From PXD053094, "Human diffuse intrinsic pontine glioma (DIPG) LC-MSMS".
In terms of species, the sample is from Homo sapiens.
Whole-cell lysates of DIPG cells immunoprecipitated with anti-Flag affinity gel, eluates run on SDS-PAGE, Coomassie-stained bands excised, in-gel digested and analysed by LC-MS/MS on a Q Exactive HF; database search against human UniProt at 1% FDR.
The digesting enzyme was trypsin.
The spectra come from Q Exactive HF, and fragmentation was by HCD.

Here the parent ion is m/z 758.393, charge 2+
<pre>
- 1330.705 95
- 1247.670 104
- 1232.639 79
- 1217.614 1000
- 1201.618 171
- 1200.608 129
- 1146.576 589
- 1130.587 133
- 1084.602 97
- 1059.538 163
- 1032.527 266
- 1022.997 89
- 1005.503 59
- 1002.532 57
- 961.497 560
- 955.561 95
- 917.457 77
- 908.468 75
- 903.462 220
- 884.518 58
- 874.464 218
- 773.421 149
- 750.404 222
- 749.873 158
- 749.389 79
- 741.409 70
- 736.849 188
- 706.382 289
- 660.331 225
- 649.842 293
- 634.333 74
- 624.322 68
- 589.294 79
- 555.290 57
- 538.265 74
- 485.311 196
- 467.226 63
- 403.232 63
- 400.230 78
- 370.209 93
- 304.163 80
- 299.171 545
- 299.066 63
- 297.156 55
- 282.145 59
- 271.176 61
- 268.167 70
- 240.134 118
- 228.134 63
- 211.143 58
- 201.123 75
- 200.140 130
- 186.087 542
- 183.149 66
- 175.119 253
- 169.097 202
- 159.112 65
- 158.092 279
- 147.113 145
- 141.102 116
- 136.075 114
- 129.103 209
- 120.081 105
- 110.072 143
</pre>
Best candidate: NAIANASTLAE[Carbamidomethyl]VER (good, 90%)
PTMs: carbamidomethylation on E11
Calculated mass: 1514.7689 Da
Matched intensity: 53%
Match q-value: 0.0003
Annotation:
a2: 158.09
y1: 175.12
b2: 186.09
a3: 271.18
b3-NH3: 282.15
b3: 299.17
y2: 304.16
b4: 370.21
y3: 403.23
b5-NH3: 467.23
b6-NH3: 538.27
b6: 555.29
y4: 589.29
y5: 660.33
precursor-H2O 2+: 749.39
precursor-NH3 2+: 749.87
y6: 773.42
y7: 874.46
y8: 961.50
y9: 1032.53
y10: 1146.58
y11: 1217.61
y12: 1330.71